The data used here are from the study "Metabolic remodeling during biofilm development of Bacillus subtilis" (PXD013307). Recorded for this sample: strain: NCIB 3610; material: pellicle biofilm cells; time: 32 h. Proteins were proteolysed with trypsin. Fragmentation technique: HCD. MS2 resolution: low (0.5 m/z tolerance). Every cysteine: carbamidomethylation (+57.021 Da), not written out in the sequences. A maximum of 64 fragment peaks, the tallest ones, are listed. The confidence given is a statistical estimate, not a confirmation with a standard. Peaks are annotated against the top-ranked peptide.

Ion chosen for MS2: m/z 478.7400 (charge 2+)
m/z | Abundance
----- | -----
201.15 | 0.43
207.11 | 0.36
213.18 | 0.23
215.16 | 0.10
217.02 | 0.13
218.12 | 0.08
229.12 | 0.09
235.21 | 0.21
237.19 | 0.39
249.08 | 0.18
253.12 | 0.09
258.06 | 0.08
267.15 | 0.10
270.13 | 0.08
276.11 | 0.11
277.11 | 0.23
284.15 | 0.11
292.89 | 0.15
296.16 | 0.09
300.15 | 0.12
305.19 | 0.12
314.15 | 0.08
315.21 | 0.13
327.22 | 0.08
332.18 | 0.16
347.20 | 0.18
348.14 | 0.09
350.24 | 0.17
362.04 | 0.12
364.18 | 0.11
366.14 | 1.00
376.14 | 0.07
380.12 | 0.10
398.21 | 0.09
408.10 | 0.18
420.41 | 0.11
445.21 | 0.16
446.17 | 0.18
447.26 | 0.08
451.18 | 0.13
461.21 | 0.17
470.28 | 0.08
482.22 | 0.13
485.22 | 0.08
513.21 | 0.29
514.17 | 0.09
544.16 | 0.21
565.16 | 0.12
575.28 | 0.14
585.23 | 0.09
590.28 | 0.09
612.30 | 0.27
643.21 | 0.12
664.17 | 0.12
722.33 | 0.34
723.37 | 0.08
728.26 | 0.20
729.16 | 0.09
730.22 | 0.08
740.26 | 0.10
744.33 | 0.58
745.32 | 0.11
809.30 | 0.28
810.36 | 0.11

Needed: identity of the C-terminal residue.
K, that is, lysine.

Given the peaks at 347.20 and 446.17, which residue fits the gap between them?
Between the peaks lies a gap of 98.97, matching valine (V), for which the residue mass is 99.07.

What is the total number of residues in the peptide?
Residue count: 8.

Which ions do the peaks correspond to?
276.11: y2 +EK
347.20: y3 +A
446.17: y4 +V
575.28: y5 +E
722.33: y6 +F
809.30: y7 +S
235.21: b2 +FS
258.06: y2-18
217.02: b2-18
364.18: b3-18
207.11: a2
723.37: y6 iso1

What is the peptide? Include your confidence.
FSFEVAEK (0.99)

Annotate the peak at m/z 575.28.
The peak at m/z 575.28 is y5: the last 5 residues (EVAEK), charge 1+.

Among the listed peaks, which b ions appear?
b2.